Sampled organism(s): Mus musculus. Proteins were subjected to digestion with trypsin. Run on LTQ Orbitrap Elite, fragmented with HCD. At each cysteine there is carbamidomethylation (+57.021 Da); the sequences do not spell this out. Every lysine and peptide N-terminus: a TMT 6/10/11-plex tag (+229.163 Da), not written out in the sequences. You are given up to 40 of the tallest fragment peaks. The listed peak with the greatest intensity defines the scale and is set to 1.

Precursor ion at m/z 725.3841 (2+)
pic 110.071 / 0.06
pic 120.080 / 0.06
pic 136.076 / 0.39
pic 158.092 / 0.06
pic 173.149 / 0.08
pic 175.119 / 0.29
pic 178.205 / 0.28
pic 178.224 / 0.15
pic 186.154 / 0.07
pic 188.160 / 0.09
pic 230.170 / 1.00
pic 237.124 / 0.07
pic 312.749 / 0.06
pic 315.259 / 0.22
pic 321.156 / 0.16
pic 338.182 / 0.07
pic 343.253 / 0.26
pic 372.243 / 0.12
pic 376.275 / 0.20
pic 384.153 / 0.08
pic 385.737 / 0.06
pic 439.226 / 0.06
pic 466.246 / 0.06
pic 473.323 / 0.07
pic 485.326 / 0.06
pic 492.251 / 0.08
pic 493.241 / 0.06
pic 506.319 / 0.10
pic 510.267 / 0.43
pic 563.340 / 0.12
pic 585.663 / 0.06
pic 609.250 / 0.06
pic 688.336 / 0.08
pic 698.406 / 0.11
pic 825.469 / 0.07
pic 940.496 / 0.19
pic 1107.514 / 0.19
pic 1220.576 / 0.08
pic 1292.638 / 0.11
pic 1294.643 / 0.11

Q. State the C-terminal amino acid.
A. R = arginine.

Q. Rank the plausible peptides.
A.
1. IYGYVDATYR (99%)

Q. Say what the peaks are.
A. y1 175.119 | y2 338.182 | y3 439.226 | y4 510.267 | y9 1107.514 | b1 343.253 | b2 506.319 | b3 563.340 | b5 825.469 | b6 940.496 | y1-NH3 158.092 | y2-NH3 321.156 | y4-H2O 492.251 | y4-NH3 493.241 | a1 315.259 | YGY internal 384.153 | immonium Y 136.076 | intact tag 230.170

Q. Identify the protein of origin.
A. Proteasome subunit beta type-6 (Psmb6, Q60692), residues 168 to 177.

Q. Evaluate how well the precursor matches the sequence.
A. theoretical_mz=725.3824; error=+2.3 ppm.

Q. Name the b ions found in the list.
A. b1, b2, b3, b5 and b6.

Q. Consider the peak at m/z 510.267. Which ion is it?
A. The ion y4 gives the peak at m/z 510.267; it corresponds to the last 4 residues (ATYR), charge 1+.